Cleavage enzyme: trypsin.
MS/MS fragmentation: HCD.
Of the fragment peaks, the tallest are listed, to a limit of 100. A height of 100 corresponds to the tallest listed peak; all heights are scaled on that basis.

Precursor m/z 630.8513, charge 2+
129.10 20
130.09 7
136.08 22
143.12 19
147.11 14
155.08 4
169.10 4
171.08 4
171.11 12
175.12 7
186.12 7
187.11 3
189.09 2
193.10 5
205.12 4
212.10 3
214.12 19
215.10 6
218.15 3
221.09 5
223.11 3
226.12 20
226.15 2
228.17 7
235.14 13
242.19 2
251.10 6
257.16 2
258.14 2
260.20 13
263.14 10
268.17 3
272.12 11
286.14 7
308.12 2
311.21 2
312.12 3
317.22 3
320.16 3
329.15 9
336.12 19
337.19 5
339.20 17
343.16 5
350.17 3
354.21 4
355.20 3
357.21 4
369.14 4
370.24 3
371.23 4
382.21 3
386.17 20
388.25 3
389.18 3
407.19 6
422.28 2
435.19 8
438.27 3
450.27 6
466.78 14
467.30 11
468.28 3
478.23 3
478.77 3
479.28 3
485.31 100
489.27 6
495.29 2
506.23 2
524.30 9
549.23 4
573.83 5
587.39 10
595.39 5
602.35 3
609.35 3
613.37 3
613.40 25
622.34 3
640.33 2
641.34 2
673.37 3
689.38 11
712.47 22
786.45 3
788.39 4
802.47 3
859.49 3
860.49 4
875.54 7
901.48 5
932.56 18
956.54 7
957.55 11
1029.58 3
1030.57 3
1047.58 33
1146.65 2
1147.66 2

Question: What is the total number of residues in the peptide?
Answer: Length: 11 residues.

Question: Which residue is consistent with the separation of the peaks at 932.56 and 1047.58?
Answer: Spacing 115.02 -> aspartate (D), residue mass 115.03.

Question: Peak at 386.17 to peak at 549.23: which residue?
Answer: The gap is 163.06, which matches tyrosine (Y), residue mass 163.06.

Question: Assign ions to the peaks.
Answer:
- 147.11: y1
- 260.20: y2
- 388.25: y3
- 485.31: y4
- 613.40: y5
- 712.47: y6
- 875.54: y7
- 438.27: y7²⁺
- 932.56: y8
- 466.78: y8²⁺
- 1047.58: y9
- 524.30: y9²⁺
- 1146.65: y10
- 573.83: y10²⁺
- 214.12: b2
- 329.15: b3
- 386.17: b4
- 549.23: b5
- 129.10: y1-H2O
- 130.09: y1-NH3
- 242.19: y2-H2O
- 370.24: y3-H2O
- 371.23: y3-NH3
- 467.30: y4-H2O
- 468.28: y4-NH3
- 1029.58: y9-H2O
- 186.12: a2
- 622.34: precursor-NH3²⁺
- 187.11: int VD-CO
- 193.10: int GY-CO
- 215.10: int VD
- 221.09: int GY
- 226.12: int PQ
- 226.15: int KP
- 228.17: int VK
- 235.14: int YV-CO
- 263.14: int YV
- 272.12: int VDG
- 320.16: int GYV
- 336.12: int DGY
- 339.20: int PQI
- 354.21: int KPQ
- 435.19: int VDGY
- 136.08: immonium Y
- 1147.66: y10 13C

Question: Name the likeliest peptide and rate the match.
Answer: (carb)-AVDGYVKPQIK (99%)